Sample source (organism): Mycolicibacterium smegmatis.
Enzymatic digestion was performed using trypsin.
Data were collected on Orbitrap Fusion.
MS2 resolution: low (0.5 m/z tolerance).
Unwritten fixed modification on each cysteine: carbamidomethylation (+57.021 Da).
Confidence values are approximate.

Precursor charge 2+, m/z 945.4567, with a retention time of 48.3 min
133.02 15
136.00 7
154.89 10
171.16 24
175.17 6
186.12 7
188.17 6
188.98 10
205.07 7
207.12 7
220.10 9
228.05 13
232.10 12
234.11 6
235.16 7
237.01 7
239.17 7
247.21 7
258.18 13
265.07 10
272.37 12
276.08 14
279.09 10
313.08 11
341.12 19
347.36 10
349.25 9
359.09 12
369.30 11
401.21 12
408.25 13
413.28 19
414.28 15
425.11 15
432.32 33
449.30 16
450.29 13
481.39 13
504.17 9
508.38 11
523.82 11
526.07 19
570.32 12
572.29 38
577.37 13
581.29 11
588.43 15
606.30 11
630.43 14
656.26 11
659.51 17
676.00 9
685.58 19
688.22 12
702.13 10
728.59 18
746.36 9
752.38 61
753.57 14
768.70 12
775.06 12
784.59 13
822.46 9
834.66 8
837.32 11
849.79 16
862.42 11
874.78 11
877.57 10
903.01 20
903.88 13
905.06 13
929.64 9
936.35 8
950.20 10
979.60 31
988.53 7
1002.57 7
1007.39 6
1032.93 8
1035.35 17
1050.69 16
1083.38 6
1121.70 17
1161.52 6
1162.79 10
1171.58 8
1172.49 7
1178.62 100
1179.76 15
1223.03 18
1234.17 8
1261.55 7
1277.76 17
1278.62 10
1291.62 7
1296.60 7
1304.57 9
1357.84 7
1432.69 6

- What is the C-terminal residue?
  It is lysine (K).

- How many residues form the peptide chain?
  17 amino acid residues.

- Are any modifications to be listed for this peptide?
  Modifications to report: none.

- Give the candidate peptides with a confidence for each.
  STCTYVGAANLPELHEK
Confidence: 99%

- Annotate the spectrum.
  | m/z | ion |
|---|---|
| 136.00 | immonium Y |
| 171.16 | b2-H2O |
| 258.18 | y2-H2O |
| 276.08 | y2 |
| 349.25 | b3 |
| 413.28 | y3 |
| 432.32 | b4-H2O |
| 508.38 | y4-H2O |
| 526.07 | y9²⁺ |
| 752.38 | y6 |
| 753.57 | y6 M+1 |
| 822.46 | b8-H2O |
| 979.60 | y8 |
| 1007.39 | b10-H2O |
| 1050.69 | y9 |
| 1121.70 | y10 |
| 1178.62 | y11 |
| 1179.76 | y11 M+1 |
| 1277.76 | y12 |
| 1278.62 | y12 M+1 |

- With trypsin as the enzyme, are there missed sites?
  No missed sites.

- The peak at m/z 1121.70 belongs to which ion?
  The peak at m/z 1121.70 comes from y10, that is, the last 10 residues (AANLPELHEK), charge 1+.